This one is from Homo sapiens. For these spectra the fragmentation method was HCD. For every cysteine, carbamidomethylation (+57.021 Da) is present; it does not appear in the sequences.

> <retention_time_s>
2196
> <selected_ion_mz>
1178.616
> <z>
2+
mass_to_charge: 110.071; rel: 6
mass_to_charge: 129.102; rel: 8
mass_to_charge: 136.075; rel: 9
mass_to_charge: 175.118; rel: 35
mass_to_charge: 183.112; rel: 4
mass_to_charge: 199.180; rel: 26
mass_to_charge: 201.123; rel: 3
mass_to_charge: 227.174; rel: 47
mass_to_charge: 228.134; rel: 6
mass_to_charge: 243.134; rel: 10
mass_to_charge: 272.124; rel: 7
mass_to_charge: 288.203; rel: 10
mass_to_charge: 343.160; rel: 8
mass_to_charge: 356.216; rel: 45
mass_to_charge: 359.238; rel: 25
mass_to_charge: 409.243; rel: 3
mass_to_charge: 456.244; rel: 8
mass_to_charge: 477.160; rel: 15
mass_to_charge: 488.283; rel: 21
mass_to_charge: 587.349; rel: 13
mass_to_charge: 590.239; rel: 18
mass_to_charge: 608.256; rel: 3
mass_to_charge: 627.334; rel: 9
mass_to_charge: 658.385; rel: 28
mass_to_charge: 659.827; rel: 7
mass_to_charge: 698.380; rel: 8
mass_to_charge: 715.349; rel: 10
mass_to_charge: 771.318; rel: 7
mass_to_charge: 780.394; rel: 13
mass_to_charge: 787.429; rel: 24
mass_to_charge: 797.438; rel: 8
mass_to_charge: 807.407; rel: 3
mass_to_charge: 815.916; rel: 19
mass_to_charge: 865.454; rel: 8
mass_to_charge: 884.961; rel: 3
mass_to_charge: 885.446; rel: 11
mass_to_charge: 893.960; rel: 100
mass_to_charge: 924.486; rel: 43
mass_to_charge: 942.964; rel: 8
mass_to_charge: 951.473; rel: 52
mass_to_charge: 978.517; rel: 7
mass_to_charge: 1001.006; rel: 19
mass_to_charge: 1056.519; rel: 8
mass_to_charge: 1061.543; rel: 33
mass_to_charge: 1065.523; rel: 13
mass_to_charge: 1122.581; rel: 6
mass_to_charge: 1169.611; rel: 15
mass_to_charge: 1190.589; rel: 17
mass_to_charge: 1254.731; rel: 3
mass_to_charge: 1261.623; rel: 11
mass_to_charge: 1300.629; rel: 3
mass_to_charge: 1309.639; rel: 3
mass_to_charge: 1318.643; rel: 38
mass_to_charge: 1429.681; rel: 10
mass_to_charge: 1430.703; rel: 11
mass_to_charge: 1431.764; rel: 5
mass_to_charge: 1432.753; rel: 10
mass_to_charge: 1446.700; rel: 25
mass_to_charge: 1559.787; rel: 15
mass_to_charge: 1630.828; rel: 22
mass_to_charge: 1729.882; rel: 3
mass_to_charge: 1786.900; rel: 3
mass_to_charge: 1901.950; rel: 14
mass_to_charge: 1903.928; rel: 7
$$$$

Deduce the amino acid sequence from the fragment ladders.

Converting the precursor at m/z 1178.616 (2+) to neutral mass gives 2355.217 Da.

The y-ion series, read from the C-terminus, with a start of 19.018 (water plus a proton):
y1 175.118: +156.100 = R
y2 288.203: +113.085 = L/I
y3 359.238: +71.035 = A
y4 488.283: +129.045 = E
y5 587.349: +99.066 = V
y6 658.385: +71.036 = A
y7 787.429: +129.044 = E
y8 924.486: +137.057 = H
y9 1061.543: +137.057 = H
y10 1190.589: +129.046 = E
y11 1261.623: +71.034 = A
y12 1318.643: +57.020 = G
y13 1446.700: +128.057 = Q
y14 1559.787: +113.087 = L/I
y15 1630.828: +71.041 = A
y16 1729.882: +99.054 = V
y17 1786.900: +57.018 = G
The last y ion falls 569.32 short of MH+, which corresponds to an unread stretch

The b series goes from the N-terminus, and its starting value is a proton (1.007):
b2 227.174: +226.167 = a gap consistent with L/I + L/I
b3 356.216: +129.042 = E
b? 627.334: +271.118 = possibly D + R (order not shown)
b? 797.438: +170.104 = possibly A + V, or G + L/I (order not shown)
b? 1432.753: +635.315 = an unread stretch

The complement of y 1786.900 lies 214.12 from b 356.216: possibly L/I + T (order not shown)

The steps fix (226.167 Da)E(214.12 Da)GVALQGAEHHEAVEALR, where a mass stands for residues that they leave open. L = Leu or Ile.

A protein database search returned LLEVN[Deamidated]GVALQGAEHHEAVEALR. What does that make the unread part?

Gap 226.167 -> LL (226.168)
Gap 214.12 -> VN[Deamidated] (214.095)
Calculated mass 2355.218 Da; observed 2355.217 Da.

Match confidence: very strong, 99%
Fragment ions: imm. H = 110.071; y_1 = 175.118; a_2 = 199.180; b_2 = 227.174; internal GVA = 228.134; internal LE = 243.134; internal VN[Deamidated]G = 272.124; y_2 = 288.203; internal N[Deamidated]GVA = 343.160; b_3 = 356.216; y_3 = 359.238; y_4 = 488.283; y_5 = 587.349; b_6 = 627.334; y_6 = 658.385; y_12++ = 659.827; y_13-NH3++ = 715.349; y_14++ = 780.394; y_7 = 787.429; b_8 = 797.438; y_15-NH3++ = 807.407; y_15++ = 815.916; y_16++ = 865.454; y_17-H2O++ = 884.961; b_17++ = 885.446; y_17++ = 893.960; y_8 = 924.486; y_18-NH3++ = 942.964; y_18++ = 951.473; y_19++ = 1001.006; y_20-H2O++ = 1056.519; y_9 = 1061.543; y_20++ = 1065.523; p-H2O++ = 1169.611; y_10 = 1190.589; y_11 = 1261.623; y_12-H2O = 1300.629; y_12 = 1318.643; y_13-NH3 = 1429.681; b_14 = 1432.753; y_13 = 1446.700; y_14 = 1559.787; y_15 = 1630.828; y_16 = 1729.882; y_17 = 1786.900; y_18 = 1901.950